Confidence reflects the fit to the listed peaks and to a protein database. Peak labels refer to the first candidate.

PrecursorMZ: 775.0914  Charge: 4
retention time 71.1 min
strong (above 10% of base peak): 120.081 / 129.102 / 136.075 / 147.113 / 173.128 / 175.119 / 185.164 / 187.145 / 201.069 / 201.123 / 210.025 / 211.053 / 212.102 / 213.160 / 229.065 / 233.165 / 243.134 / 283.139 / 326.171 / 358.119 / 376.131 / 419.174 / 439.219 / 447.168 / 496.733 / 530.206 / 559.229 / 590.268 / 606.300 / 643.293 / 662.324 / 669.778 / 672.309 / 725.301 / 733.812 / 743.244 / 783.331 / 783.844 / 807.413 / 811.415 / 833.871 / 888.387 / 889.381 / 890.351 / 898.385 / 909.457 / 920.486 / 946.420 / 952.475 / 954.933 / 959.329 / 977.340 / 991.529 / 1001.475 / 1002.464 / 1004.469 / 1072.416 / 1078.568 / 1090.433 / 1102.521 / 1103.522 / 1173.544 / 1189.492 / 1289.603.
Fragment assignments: [(175.119, "y1 +R"), (606.300, "y5"), (439.219, "y7²⁺ +RD"), (496.733, "y8²⁺ +D"), (669.778, "y11²⁺ +C(cam)AD"), (733.812, "y12²⁺ +Q"), (783.331, "y13²⁺ +V"), (833.871, "y14²⁺ +T"), (898.385, "y15²⁺ +E"), (954.933, "y16²⁺ +I"), (1004.469, "y17²⁺ +V"), (743.244, "b6"), (977.340, "b8 +FS"), (1090.433, "b9 +I"), (1189.492, "b10 +V"), (419.174, "y3-NH3"), (725.301, "y12-NH3²⁺"), (889.381, "y15-H2O²⁺"), (946.420, "y16-NH3²⁺"), (959.329, "b8-H2O"), (1072.416, "b9-H2O"), (376.131, "a3"), (173.128, "int(SI-CO)"), (185.164, "int(IV-CO)"), (201.123, "int(SI)"), (213.160, "int(IV)"), (243.134, "int(IE)"), (120.081, "F immonium")]
Candidate sequences:
#1 DC(cam)QDHSFSIVIETVQC(cam)ADDRDAVC(cam)TR, 99%
Modified residues: carbamidomethylation on C2, carbamidomethylation on C16 and carbamidomethylation on C24 | Elemental formula: C124H197N39O48S3 | Theoretical neutral mass: 3096.3335 Da | Explained intensity: 59% | Cleavages seen: 13 of 25 | Species: Homo sapiens | Neutral mass: 3096.336 Da | Order taken from the database: D1-S6, F7-S8, C16-D18, R20-D21, A22-T25

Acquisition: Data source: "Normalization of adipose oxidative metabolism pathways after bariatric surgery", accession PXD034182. Species sampled: Homo sapiens. Sample conditions: material: subcutaneous abdominal adipose tissue; clinical group: morbid obesity; time: baseline (at surgery). The peptides come from proteins digested with trypsin. The measurements used Q Exactive HF as the mass spectrometer and HCD for fragmentation.